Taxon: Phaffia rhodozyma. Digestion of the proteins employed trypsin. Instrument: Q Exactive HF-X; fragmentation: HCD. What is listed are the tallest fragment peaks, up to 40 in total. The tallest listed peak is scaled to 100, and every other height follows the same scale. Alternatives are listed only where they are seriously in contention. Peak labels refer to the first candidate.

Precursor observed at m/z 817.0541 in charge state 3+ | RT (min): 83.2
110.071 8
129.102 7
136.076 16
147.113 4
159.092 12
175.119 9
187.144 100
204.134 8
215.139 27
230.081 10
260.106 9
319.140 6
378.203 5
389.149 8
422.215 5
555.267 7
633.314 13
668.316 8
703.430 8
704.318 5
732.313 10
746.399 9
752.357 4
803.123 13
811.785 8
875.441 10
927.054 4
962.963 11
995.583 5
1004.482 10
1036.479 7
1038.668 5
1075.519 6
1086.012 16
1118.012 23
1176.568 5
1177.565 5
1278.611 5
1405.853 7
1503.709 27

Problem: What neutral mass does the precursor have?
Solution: The calculation (m/z − 1.00728) × 3 returns 2448.140 Da.

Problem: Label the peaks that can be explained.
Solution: y1 = 175.12 | y5 = 633.31 | y6 = 746.40 | y7 = 875.44 | y8 = 1004.48 | y9 = 1075.52 | y10 = 1176.57 | y13 = 1503.71 | y13²⁺ = 752.36 | y17²⁺ = 962.96 | y18²⁺ = 1036.48 | y19²⁺ = 1118.01 | b2 = 215.14 | b3 = 378.20 | y19-CH4SO²⁺ = 1086.01 | a2 = 187.14 | internal-GNLH = 422.22 | Imm-H = 110.07 | Imm-Y = 136.08 | y10 isotope = 1177.57

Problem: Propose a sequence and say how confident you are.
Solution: TIYM(+15.99)GNLHPETTAEELC(+57.02)NAIR (confidence 99%)

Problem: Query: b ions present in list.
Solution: b2 and b3.

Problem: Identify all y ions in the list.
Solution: y1, y5, y6, y7, y8, y9, y10, y13, y17, y18 and y19.